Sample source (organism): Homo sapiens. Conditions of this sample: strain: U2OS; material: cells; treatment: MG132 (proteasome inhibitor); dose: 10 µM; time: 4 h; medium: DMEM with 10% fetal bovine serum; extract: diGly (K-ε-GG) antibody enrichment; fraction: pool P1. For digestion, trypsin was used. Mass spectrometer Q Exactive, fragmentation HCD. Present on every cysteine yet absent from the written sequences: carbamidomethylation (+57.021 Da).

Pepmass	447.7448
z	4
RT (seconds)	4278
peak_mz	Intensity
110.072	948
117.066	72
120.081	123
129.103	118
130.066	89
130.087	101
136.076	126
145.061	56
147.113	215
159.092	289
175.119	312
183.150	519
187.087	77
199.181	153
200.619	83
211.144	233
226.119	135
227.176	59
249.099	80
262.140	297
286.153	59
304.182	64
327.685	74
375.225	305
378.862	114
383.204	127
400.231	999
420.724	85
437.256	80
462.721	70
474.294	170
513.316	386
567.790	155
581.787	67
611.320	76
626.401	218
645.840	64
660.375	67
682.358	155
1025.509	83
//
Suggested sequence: PLLSSHFDQHLLPQR
Probability: 0.99
Close rivals: n/a
PTMs: none
Calculated monoisotopic mass: 1786.9479 Da
Error: +1.3 ppm
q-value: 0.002
Source protein: Zinc finger protein 687 (ZNF687, Q8N1G0)
Residues: 840-854
Observed mass: 1786.950 Da
Residues the ladder does not order: P1-L2, L3-S5, H6-Q9, P13-Q14
Assignments:
| m/z | ion |
|---|---|
| 110.072 | Imm-H |
| 120.081 | Imm-F |
| 175.119 | y1 |
| 183.150 | a2 |
| 199.181 | int LL-CO |
| 200.619 | y3^2 |
| 211.144 | b2 |
| 226.119 | int PQ |
| 227.176 | int LL |
| 286.153 | y2-NH3 |
| 383.204 | y3-NH3 |
| 400.231 | y3 |
| 513.316 | y4 |
| 581.787 | b10^2 |
| 626.401 | y5 |
| 645.840 | y10^2 |
| 1025.509 | b9 |